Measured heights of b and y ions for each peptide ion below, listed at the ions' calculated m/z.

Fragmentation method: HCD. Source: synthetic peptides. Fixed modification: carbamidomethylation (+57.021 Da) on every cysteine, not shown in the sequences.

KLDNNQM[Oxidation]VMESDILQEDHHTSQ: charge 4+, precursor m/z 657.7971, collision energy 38
1207.570, 0.089 "y10"
1094.486, 0.375 "y9"
981.402, 0.286 "y8"
860.393, 0.089 "b7"
853.344, 0.321 "y7"
724.301, 0.286 "y6"
713.358, 0.875 "b6"
705.318, 0.107 "y12^2+"
609.274, 0.482 "y5"
604.289, 0.071 "y10^2+"
585.299, 0.304 "b5"
491.205, 0.125 "y8^2+"
472.215, 0.518 "y4"
471.256, 0.304 "b4"
430.700, 0.304 "b7^2+"
427.175, 0.161 "y7^2+"
357.213, 0.179 "b3"
357.182, 0.214 "b6^2+"
335.156, 0.107 "y3"
293.153, 0.536 "b5^2+"
242.186, 0.214 "b2"
234.108, 0.232 "y2"
147.076, 1.000 "y1"

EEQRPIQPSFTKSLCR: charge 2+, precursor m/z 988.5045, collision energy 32
1801.890, 0.040 "b15"
1441.743, 0.030 "b12"
1433.757, 0.620 "y12"
1313.648, 0.070 "b11"
1223.620, 0.130 "y10"
1212.601, 0.060 "b10"
1095.562, 0.480 "y9"
1065.532, 0.030 "b9"
923.983, 0.310 "y15^2+"
911.477, 0.040 "y7"
881.448, 0.240 "b7"
859.462, 1.000 "y14^2+"
821.433, 0.070 "b14^2+"
795.433, 0.040 "y13^2+"
764.891, 0.060 "b13^2+"
764.408, 0.050 "y6"
753.389, 0.080 "b6"
717.382, 0.090 "y12^2+"
663.361, 0.050 "y5"
543.252, 0.470 "b4"
535.266, 0.090 "y4"
448.234, 0.030 "y3"
387.151, 0.030 "b3"
335.150, 0.040 "y2"
259.092, 0.030 "b2"
175.119, 0.340 "y1"

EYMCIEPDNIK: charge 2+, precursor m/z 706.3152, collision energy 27
1119.517, 0.360 "y9"
988.477, 0.700 "y8"
828.446, 0.650 "y7"
826.311, 0.050 "b6"
715.362, 0.850 "y6"
641.794, 0.040 "y10^2+"
586.320, 1.000 "y5"
584.184, 0.100 "b4"
560.262, 0.340 "y9^2+"
494.742, 0.210 "y8^2+"
489.267, 0.030 "y4"
424.154, 0.090 "b3"
374.240, 0.050 "y3"
293.113, 0.430 "b2"
260.197, 0.030 "y2"
147.113, 0.050 "y1"

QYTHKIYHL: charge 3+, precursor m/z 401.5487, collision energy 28
810.462, 0.093 "y6"
673.403, 0.628 "y5"
545.308, 0.721 "y4"
537.790, 0.419 "y8^2+"
536.272, 0.186 "b8^2+"
530.236, 0.116 "b4"
456.259, 1.000 "y7^2+"
432.224, 0.768 "y3"
405.735, 1.000 "y6^2+"
393.177, 0.023 "b3"
337.205, 0.395 "y5^2+"
292.129, 0.047 "b2"
273.158, 0.047 "y4^2+"
269.161, 0.930 "y2"
132.102, 0.674 "y1"

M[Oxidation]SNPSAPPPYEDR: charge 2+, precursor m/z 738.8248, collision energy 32
1329.607, 0.010 "y12"
1242.575, 0.030 "y11"
1128.532, 0.610 "y10"
1031.479, 0.090 "y9"
944.447, 0.140 "y8"
873.410, 1.000 "y7"
776.357, 0.150 "y6"
679.305, 0.070 "y5"
604.240, 0.050 "b6"
564.770, 0.040 "y10^2+"
533.202, 0.020 "b5"
472.727, 0.010 "y8^2+"
446.170, 0.020 "b4"
437.209, 0.110 "y7^2+"
419.188, 0.010 "y3"
388.682, 0.030 "y6^2+"
349.118, 0.280 "b3"
290.146, 0.040 "y2"
235.075, 0.380 "b2"
175.119, 0.080 "y1"